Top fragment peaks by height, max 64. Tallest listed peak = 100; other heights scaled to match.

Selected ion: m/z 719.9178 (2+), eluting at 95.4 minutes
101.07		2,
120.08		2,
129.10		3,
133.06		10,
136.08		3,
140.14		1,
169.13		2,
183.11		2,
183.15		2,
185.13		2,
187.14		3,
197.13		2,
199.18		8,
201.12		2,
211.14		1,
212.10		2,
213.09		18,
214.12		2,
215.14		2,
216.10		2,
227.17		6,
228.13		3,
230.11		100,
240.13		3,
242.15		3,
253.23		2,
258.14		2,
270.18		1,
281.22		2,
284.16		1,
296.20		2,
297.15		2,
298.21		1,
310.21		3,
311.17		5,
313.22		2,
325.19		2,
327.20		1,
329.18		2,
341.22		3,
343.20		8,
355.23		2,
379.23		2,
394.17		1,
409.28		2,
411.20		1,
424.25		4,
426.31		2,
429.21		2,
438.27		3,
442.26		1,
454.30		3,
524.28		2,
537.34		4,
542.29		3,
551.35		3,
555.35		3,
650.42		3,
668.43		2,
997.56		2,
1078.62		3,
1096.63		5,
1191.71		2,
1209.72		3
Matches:
* LLAGVTISQGGVLPN - secure, 99%
Modified residues: none; Intensity explained: 86%; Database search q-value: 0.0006; Source protein: Histone H2A (Bm7654, A0A1P6CD63); Residues the ladder does not order: S8-G11
Fragment matches: y1 (133.06), y2 (230.11), y3 (343.20), y4 (442.26), b2 (227.17), b3 (298.21), b4 (355.23), b5 (454.30), b6 (555.35), b7 (668.43), b11 (997.56), b12 (1096.63), b13 (1209.72), y2-H2O (212.10), y2-NH3 (213.09), y3-H2O (325.19), y4-H2O (424.25), b6-H2O (537.34), b7-H2O (650.42), b12-H2O (1078.62), b13-H2O (1191.71), a2 (199.18), a5 (426.31), int. VT-H2O (183.11), int. LP-CO (183.15), int. LA (185.13), int. TI-CO (187.14), int. TI-H2O (197.13), int. VT (201.12), int. LP (211.14), int. GGV (214.12), int. TI (215.14), int. SQ (216.10), int. AGV (228.13), int. GVT-H2O (240.13), int. LAG (242.15), int. GVT (258.14), int. GVL (270.18), int. VLP (310.21), int. ISQ-H2O (311.17), int. GGVL (327.20), int. ISQ (329.18), int. LAGV (341.22), imm. Q (101.07)

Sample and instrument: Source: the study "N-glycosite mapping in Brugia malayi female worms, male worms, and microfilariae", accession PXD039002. This one is from Brugia malayi. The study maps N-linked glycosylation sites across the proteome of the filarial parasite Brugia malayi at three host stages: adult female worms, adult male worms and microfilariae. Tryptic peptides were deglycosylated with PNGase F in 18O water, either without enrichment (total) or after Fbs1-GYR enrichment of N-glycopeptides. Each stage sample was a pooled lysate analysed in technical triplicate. Experimental condition: material: microfilariae; time: microfilariae; treatment: PNGase F deglycosylation in 18O water; extract: total tryptic peptides (no enrichment). The sample was digested using trypsin. Mass spectrometer: Q Exactive. Fragmentation method: HCD.